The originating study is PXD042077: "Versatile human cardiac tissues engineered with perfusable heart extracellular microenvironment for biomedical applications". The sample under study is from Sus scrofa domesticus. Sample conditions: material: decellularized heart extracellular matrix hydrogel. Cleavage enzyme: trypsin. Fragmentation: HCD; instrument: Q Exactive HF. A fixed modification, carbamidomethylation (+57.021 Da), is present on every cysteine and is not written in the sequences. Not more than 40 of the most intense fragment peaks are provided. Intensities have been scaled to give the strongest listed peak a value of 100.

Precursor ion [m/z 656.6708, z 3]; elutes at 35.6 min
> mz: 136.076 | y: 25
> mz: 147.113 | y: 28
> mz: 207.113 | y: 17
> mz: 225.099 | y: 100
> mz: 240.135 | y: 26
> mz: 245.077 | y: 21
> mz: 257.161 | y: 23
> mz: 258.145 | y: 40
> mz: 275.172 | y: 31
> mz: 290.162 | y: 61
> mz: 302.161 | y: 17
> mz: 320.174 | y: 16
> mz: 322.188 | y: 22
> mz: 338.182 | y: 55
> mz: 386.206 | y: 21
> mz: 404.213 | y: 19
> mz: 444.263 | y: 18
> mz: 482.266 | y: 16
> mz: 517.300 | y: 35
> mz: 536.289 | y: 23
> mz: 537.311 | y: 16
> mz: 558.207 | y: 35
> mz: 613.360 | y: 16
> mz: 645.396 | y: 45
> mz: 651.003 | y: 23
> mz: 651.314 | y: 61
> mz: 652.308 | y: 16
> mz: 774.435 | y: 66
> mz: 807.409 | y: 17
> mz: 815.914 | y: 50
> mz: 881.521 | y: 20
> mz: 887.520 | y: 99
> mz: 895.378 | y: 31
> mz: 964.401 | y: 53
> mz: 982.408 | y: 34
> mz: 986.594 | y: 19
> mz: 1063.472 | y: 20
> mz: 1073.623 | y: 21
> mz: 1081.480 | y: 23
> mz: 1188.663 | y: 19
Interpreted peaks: [(147.113, "y1 +K"), (275.172, "y2 +Q"), (404.213, "y3 +E"), (517.300, "y4 +L"), (645.396, "y5 +K"), (774.435, "y6 +E"), (887.520, "y7 +L"), (444.263, "y7++"), (986.594, "y8 +V"), (1073.623, "y9 +S"), (537.311, "y9++"), (1188.663, "y10 +D"), (815.914, "y14++"), (225.099, "b2 +HS"), (338.182, "b3 +L"), (536.289, "b5 +PT"), (651.314, "b6 +D"), (895.378, "b8 +ED"), (982.408, "b9 +S"), (1081.480, "b10 +V"), (257.161, "y2-H2O"), (258.145, "y2-NH3"), (386.206, "y3-H2O"), (807.409, "y14-NH3++"), (320.174, "b3-H2O"), (964.401, "b9-H2O"), (1063.472, "b10-H2O"), (651.003, "precursor-NH3+++"), (245.077, "internal-DE"), (558.207, "internal-PTDED")]
ID: HSLPTDEDSVLEKLEQK, confident, 99%
Modifications: none
Monoisotopic mass: 1966.9848 Da
Mass error: +3.0 ppm
Explained intensity: 82%
Order not shown by the fragments: H1-S2, P4-T5